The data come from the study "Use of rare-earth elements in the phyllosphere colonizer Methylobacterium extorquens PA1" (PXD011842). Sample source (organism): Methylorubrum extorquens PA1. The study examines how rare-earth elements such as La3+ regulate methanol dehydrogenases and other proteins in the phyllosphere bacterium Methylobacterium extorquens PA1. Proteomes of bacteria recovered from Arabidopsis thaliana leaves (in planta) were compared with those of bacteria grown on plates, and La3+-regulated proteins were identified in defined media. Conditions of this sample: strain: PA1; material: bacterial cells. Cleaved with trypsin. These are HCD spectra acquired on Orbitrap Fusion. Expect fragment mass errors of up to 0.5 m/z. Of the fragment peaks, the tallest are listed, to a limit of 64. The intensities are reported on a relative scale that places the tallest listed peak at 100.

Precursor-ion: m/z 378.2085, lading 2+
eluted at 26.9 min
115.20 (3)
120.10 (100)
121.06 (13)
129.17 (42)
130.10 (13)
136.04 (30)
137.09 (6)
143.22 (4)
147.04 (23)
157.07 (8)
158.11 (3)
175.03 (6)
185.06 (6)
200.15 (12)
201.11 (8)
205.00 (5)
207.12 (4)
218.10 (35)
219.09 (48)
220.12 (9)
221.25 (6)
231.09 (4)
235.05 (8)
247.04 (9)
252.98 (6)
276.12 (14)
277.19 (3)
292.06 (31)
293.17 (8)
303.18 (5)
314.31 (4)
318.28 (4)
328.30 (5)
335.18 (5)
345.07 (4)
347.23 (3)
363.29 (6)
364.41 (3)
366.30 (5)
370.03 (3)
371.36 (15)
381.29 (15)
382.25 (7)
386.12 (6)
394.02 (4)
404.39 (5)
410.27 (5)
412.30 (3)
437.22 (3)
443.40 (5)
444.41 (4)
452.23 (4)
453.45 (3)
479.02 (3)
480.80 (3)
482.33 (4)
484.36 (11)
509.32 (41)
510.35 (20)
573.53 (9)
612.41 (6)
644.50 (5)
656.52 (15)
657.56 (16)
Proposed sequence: VFGAYAK, probability 99%
Chemical formula: C37H54N8O9
Source protein: Large ribosomal subunit protein uL10 (rplJ, A9W8N6)
Position in protein: 161-167
Protein's organism: Methylorubrum extorquens
Residues whose order the peaks leave open: none
Fragment annotation: y1 at 147.04, y2 at 218.10, y3 at 381.29, y4 at 452.23, y5 at 509.32, y6 at 656.52, b2 at 247.04, y1-H2O at 129.17, y2-H2O at 200.15, y3-H2O at 363.29, a2 at 219.09, a3 at 276.12, Imm-F at 120.10, Imm-Y at 136.04